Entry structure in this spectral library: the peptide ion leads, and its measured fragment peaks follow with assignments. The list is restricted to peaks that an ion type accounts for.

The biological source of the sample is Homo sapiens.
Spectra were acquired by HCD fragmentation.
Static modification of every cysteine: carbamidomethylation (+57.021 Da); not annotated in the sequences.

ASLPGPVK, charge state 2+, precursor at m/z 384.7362
127.087	3	int. PG-CO
129.103	32	y1-H2O
130.087	4	y1-NH3
131.082	9	a2
141.066	3	b2-H2O
147.113	10	y1
155.082	27	int. PG
159.077	5	b2
169.134	21	int. PV-CO
197.129	5	int. PV
246.182	2	y2
249.160	11	y5 2+
252.137	5	int. PGP
254.150	18	b3-H2O
272.162	4	b3
325.225	5	y3-H2O
343.235	23	y3
351.207	29	b4-H2O
369.214	4	b4
400.258	30	y4
497.312	100	y5
610.397	9	y6
697.433	3	y7
Chance of being right: 0.99

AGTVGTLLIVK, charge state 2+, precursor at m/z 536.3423
101.072	5	a2
129.066	5	b2
129.103	14	y1-H2O
130.087	11	y1-NH3
147.113	23	y1
202.119	5	a3
212.103	34	b3-H2O
228.171	3	y2-H2O
230.114	27	b3
240.134	8	int. GTV-H2O
246.182	22	y2
254.150	7	int. GTL-H2O
258.145	3	int. GTV
272.160	8	int. GTL
311.172	13	b4-H2O
328.223	4	int. TLL
359.266	16	y3
385.245	23	int. GTLL
412.785	4	y8-H2O 2+
463.309	6	y9-H2O 2+
472.350	11	y4
491.819	13	y10-H2O 2+
527.338	5	p-H2O 2+
582.327	3	b7-H2O
585.435	7	y5
686.482	13	y6
695.410	5	b8-H2O
725.494	9	y7-H2O
743.503	100	y7
842.571	24	y8
1000.640	3	y10
Chance of being right: 0.99